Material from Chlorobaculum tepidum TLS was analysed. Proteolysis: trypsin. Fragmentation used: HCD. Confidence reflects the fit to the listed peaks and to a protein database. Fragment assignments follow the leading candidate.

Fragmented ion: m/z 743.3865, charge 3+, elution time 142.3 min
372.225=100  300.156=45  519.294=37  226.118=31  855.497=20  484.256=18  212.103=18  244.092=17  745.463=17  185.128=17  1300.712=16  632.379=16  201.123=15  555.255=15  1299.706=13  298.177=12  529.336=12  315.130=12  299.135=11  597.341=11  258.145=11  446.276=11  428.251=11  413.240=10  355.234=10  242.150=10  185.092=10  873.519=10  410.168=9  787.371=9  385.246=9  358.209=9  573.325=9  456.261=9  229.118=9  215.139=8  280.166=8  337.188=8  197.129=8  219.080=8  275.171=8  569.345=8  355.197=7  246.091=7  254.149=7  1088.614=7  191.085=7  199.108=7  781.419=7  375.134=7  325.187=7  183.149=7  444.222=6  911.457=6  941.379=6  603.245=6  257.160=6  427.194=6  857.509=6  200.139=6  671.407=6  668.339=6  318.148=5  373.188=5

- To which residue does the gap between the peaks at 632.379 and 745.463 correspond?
  The distance between the peaks is 113.084, which fits the residue mass of leucine or isoleucine (L/I), 113.084.

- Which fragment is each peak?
  275.171: y2 | 372.225: y3 | 519.294: y4 | 632.379: y5 | 745.463: y6 | 873.519: y7 | 1088.614: y9 | 1299.706: y11 | 185.128: b2 | 300.156: b3 | 413.240: b4 | 787.371: b7 | 257.160: y2-H2O | 258.145: y2-NH3 | 355.197: y3-NH3 | 385.246: a4 | 299.135: internal-PNS | 315.130: internal-NEA | 355.234: internal-QLL | 373.188: internal-FPQ | 375.134: internal-MNE | 427.194: internal-PNSQ | 555.255: internal-PNSQQ | 668.339: internal-PNSQQL | 1300.712: y11 M+1

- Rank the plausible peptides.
  #1 AIDIMNEAAPNSQQLLFPQK, probability 0.99

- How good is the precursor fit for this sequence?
  The deviation from the calculated m/z of 743.3842 is +3.1 ppm.

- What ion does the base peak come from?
  The ion y3 accounts for m/z 372.225: the last 3 residues (PQK), charge 1+.